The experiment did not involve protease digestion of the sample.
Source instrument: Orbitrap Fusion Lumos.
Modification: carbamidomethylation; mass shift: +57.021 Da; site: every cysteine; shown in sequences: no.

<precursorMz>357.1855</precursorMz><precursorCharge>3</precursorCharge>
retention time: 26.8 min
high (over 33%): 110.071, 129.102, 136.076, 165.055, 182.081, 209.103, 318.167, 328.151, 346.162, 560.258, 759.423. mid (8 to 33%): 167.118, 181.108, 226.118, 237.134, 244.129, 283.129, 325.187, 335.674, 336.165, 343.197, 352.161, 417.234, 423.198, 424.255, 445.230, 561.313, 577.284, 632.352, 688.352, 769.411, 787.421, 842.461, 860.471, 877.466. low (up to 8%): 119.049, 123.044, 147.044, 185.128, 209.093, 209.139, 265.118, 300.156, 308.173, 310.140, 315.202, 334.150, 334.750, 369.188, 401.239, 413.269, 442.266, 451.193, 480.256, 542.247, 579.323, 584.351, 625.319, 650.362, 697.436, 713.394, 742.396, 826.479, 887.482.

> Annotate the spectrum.
182.081 [y1 +Y]; 283.129 [y2 +T]; 625.319 [y5 +DKV]; 209.103 [b2 +HA]; 346.162 [b3 +H]; 445.230 [b4 +V]; 560.258 [b5 +D]; 688.352 [b6 +K]; 787.421 [b7 +V]; 265.118 [y2-H2O]; 328.151 [b3-H2O]; 542.247 [b5-H2O]; 335.674 [b6-H2O^2+]; 336.165 [b6-NH3^2+]; 769.411 [b7-H2O]; 181.108 [a2]; 318.167 [a3]; 417.234 [a4]; 759.423 [a7]; 209.139 [int. HV-CO]; 237.134 [int. HV]; 244.129 [int. DK]; 308.173 [int. AHV]; 343.197 [int. VDK]; 352.161 [int. HVD]; 423.198 [int. AHVD]; 442.266 [int. VDKV]; 480.256 [int. HVDK]; 110.071 [imm(H)]; 136.076 [imm(Y)]

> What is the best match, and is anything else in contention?
HAHVDKVTY
ID confidence: 0.99
Also possible: nothing close